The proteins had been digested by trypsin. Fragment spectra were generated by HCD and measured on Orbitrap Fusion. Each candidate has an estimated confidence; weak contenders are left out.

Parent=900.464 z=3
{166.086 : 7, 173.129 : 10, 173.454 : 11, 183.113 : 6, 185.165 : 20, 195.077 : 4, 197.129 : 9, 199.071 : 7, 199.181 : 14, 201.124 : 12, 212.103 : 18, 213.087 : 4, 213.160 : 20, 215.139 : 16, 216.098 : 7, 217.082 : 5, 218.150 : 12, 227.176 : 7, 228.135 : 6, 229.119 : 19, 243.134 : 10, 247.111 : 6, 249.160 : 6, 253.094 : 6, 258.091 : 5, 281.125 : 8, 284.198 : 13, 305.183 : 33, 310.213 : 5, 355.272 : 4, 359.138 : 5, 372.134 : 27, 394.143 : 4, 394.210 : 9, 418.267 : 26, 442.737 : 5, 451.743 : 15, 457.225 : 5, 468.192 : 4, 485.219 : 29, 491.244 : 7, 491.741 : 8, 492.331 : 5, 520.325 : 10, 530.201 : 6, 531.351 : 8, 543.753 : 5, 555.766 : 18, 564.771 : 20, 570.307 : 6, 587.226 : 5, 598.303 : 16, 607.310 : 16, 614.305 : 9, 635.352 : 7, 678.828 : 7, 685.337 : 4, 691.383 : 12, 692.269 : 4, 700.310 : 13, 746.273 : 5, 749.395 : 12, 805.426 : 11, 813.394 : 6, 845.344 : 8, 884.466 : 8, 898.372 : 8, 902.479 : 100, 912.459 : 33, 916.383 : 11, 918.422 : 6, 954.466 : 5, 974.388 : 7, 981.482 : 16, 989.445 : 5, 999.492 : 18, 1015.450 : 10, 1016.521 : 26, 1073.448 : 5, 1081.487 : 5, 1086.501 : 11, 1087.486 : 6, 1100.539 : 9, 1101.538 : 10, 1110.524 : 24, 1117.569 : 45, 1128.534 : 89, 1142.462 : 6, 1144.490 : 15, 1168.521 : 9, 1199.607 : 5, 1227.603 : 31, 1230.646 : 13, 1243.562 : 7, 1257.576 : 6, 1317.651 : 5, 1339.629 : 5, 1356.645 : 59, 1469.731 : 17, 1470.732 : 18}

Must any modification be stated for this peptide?
Yes. Reportable: carbamidomethylation on C19.

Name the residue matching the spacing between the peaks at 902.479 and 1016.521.
The spacing of 114.042 matches asparagine (N), whose residue mass is 114.043.

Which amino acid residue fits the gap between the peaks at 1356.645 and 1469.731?
The gap equals 113.086 and corresponds to leucine or isoleucine (L/I), which has a residue mass of 113.084.

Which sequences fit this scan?
IVAVHDNYSEVELITNPNC[Carbamidomethyl]IISAK
ID confidence: 0.99
Lower-ranked matches: none

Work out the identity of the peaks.
y8 = 902.479; b10 = 1128.534; b12 = 1356.645; y10 = 1117.569; b8 = 912.459; y3 = 305.183; b11 = 1227.603; internal PNC[Carbamidomethyl]I = 485.219; internal PNC[Carbamidomethyl] = 372.134; y4 = 418.267; y9 = 1016.521; b10-H2O = 1110.524; b2 = 213.160; b10++ = 564.771; a2 = 185.165; internal EV = 229.119; internal NP = 212.103; b10-H2O++ = 555.766; b9 = 999.492; b13 M+1 = 1470.732; b13 = 1469.731; internal PNC[Carbamidomethyl]II = 598.303; internal IT = 215.139; b9-H2O = 981.482; y8++ = 451.743; internal LI-CO = 199.181; y11 = 1230.646; b3 = 284.198; y6 = 691.383; b7 = 749.395; y2 = 218.150; y2-NH3 = 201.124; y7 = 805.426; b5 = 520.325; internal EL = 243.134; y10-NH3 M+1 = 1101.538; y7-H2O++ = 394.210; y10-NH3 = 1100.539; internal IT-H2O = 197.129; b11++ = 614.305; y5 = 531.351; b9-NH3++ = 491.741; y8-H2O = 884.466; b6 = 635.352; internal TN = 216.098; b12++ = 678.828; internal LI = 227.176; internal SE-H2O = 199.071; b9-H2O++ = 491.244; internal HDNY = 530.201; internal HD = 253.094; b12-NH3 = 1339.629; a11 = 1199.607; internal SE = 217.082; a5 = 492.331; y8-H2O++ = 442.737; internal PNC[Carbamidomethyl]IIS = 685.337